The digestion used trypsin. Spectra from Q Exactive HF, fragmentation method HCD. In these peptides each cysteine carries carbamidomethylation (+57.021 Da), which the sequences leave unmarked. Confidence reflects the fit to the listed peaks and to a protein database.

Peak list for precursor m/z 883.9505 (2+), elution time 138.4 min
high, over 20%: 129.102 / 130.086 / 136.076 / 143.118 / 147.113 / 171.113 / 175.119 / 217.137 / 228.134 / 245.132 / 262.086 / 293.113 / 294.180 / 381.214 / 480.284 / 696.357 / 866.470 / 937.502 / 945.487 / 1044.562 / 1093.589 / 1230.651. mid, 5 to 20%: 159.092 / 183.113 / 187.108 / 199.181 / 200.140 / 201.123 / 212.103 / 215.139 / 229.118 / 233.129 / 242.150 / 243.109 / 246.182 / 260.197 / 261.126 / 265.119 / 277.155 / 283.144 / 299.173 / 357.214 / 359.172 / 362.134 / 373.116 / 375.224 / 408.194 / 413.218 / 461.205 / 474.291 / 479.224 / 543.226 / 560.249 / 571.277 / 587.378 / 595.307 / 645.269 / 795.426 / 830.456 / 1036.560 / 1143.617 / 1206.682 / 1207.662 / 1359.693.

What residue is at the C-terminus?
K, that is, lysine.

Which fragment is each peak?
  147.113 y1+
  246.182 y2+
  375.224 y3+
  474.291 y4+
  587.378 y5+
  830.456 y7+
  945.487 y8+
  1044.562 y9+
  1143.617 y10+
  1230.651 y11+
  1359.693 y12+
  245.132 b2+
  408.194 b3+
  129.102 y1-H2O+
  130.086 y1-NH3+
  357.214 y3-H2O+
  217.137 a2+
  136.076 imm. Y

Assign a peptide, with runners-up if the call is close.
MLYESVVDNELVEVK 0.99

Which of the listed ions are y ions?
y1, y2, y3, y4, y5, y7, y8, y9, y10, y11 and y12.

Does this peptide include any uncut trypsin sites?
None.

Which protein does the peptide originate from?
Delta-like protein (dsl-3, Q95Y10, Caenorhabditis elegans), residues 232 to 246.

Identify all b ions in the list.
b2 and b3.